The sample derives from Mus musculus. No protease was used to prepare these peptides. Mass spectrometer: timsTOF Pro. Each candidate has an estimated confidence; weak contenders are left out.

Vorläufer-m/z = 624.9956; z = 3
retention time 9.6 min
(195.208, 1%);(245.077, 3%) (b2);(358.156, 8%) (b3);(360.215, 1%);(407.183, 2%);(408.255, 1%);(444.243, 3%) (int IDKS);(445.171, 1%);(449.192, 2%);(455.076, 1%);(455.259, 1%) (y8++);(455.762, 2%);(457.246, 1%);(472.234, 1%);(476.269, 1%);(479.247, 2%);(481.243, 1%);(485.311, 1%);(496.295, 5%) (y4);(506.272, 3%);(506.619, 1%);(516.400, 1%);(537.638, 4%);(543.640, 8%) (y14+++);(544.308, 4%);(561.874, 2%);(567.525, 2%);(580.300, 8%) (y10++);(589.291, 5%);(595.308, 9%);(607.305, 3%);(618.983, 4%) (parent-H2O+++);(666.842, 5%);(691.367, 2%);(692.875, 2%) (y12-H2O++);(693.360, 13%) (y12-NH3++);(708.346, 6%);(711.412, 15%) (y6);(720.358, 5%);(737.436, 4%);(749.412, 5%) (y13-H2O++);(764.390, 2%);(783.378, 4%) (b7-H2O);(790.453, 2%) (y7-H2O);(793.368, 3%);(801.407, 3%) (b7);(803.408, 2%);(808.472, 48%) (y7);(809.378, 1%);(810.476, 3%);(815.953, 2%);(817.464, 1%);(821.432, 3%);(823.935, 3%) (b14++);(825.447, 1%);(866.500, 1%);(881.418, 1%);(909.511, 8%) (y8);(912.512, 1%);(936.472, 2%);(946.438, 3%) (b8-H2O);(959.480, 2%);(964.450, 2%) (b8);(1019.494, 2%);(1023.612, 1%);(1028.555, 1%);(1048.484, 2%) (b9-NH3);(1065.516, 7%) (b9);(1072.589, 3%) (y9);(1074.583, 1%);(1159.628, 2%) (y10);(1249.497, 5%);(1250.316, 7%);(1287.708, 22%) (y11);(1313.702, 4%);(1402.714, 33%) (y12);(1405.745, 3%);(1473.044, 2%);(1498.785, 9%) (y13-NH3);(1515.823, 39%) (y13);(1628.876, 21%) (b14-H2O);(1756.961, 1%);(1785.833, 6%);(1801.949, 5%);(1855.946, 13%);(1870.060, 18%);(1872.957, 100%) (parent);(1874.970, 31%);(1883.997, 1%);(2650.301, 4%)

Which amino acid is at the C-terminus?
That is alanine (A).

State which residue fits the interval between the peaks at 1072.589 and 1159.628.
Spacing 87.039 -> serine (S), residue mass 87.032.

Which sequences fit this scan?
DEIIDKSYTPSKIRHA
Match probability: 0.99